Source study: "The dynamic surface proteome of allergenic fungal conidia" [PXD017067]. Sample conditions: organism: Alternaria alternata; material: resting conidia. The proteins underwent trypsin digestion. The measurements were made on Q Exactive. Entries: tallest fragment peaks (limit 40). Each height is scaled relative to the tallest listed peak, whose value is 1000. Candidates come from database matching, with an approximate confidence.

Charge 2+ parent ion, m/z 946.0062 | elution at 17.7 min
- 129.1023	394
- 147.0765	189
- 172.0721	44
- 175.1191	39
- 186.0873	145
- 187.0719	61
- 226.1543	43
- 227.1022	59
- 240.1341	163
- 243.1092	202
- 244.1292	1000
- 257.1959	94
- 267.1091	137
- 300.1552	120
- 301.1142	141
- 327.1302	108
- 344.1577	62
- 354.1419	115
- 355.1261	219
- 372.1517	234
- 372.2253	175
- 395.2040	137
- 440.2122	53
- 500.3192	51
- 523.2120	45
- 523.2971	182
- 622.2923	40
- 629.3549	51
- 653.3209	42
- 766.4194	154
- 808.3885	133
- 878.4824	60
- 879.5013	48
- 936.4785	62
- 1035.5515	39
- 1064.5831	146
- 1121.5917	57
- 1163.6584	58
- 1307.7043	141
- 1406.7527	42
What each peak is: y1 +Q 147.0765 | y2 +P 244.1292 | y3 +K 372.2253 | y4 +K 500.3192 | y5 +E 629.3549 | y6 +H 766.4194 | y7 +I 879.5013 | y11 1307.7043 | b2 +AN 186.0873 | b3 +G 243.1092 | b4 +E 372.1517 | y2-17 227.1022 | b4-18 354.1419 | b4-17 355.1261 | b7-18 653.3209 | a4 344.1577 | int. NG 172.0721 | int. GE 187.0719 | int. KP 226.1543 | int. KK 257.1959 | int. HE 267.1091 | int. GEI 300.1552 | int. NGE 301.1142 | int. HEK 395.2040 | int. HEKK 523.2971
Hits:
1) ANGEIVSVNQIHEKKPQ | 99%
Molecular formula: C81H135N25O27 | Calculated monoisotopic mass: 1889.9959 Da | Error: +1.0 ppm | Backbone bonds with an ion: 11 of 16 | Order not shown by the fragments: A1-N2, I5-V6, S7-Q10